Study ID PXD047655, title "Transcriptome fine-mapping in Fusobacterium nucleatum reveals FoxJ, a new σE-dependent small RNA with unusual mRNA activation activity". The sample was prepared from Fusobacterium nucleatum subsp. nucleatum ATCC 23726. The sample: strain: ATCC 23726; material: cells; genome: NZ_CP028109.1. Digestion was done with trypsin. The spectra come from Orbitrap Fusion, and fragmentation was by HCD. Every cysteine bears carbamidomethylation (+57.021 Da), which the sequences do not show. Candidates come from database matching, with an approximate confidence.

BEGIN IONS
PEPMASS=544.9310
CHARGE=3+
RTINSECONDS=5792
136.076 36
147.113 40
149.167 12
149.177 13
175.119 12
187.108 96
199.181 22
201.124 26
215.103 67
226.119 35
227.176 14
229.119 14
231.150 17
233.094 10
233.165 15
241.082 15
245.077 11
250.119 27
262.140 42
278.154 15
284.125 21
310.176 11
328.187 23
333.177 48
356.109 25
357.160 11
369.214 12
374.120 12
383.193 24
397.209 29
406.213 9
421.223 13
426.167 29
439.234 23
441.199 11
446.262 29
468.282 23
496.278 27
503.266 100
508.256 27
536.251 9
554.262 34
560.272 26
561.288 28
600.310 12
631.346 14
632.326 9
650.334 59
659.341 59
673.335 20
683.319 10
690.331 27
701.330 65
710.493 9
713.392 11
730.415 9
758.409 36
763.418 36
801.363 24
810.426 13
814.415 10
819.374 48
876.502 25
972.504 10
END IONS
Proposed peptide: KFYDFIEEDLADK - secure
Monoisotopic mass: 1631.7719 Da | Mass error: -0.4 ppm | Intensity explained: 35% | Source protein: Molybdate ABC transporter substrate-binding protein (HMPREF0397_0574, D5RBI9) | Organism: Fusobacterium nucleatum | Observed mass: 1631.771 Da
Ions assigned: b5 701.330, y3 333.177, y7 819.374, y2 262.140, y1 147.113, imm Y 136.076, b4 554.262, y4 446.262, int. FYD 426.167, y5 561.288, y6 690.331, int. EED-H2O 356.109, y7-H2O 801.363, b3 439.234, a5 673.335, b3-H2O 421.223, int. EED 374.120, b5-H2O 683.319, b6 814.415, b4-H2O 536.251